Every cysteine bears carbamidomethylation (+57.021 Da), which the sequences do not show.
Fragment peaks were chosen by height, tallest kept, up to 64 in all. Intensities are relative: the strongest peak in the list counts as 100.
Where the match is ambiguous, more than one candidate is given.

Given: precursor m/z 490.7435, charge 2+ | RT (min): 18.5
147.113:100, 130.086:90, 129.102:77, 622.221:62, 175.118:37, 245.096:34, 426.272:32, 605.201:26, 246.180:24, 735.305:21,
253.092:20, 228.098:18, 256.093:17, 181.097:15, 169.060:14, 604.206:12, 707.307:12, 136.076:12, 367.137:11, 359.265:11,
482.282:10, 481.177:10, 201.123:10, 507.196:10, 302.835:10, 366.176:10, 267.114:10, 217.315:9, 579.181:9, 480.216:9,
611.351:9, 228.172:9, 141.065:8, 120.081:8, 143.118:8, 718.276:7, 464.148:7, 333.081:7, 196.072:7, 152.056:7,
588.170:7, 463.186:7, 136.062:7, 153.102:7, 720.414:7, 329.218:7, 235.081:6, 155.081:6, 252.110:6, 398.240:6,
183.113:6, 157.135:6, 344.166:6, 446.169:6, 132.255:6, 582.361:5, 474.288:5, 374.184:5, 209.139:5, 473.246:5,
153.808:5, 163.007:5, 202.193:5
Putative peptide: [Delta:H(2)C(2)]-DNNHDLVK
Estimated confidence: strong, 90%
Mods: an acetaldehyde adduct on the N-terminus | Precursor error: +0.1 ppm | Share of listed intensity explained: 64% | Bonds covered: 6 of 7 | Observed mass: 979.472 Da | Stretches of unproven order: D1-N2
Explained peaks:
129.102,y1-H2O
130.086,y1-NH3
147.113,y1
228.098,a2
228.172,y2-H2O
245.096,b4-H2O²⁺
246.180,y2
252.110,NH internal
253.092,HD internal
256.093,b2
359.265,y3
366.176,HDL internal
367.137,NHD internal
474.288,y4
480.216,NHDL internal
481.177,NNHD internal
507.196,b4
604.206,b5-H2O
605.201,b5-NH3
611.351,y5
622.221,b5
707.307,a6
718.276,b6-NH3
735.305,b6

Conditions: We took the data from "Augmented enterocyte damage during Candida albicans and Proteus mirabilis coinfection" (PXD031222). The study's record names Candida albicans and Proteus mirabilis HI4320. Experimental condition: strain: HI4320; medium: KBM cell culture medium; treatment: none (unconditioned medium); time: 5 h. Protein cleavage by trypsin. Spectra were acquired on Q Exactive HF.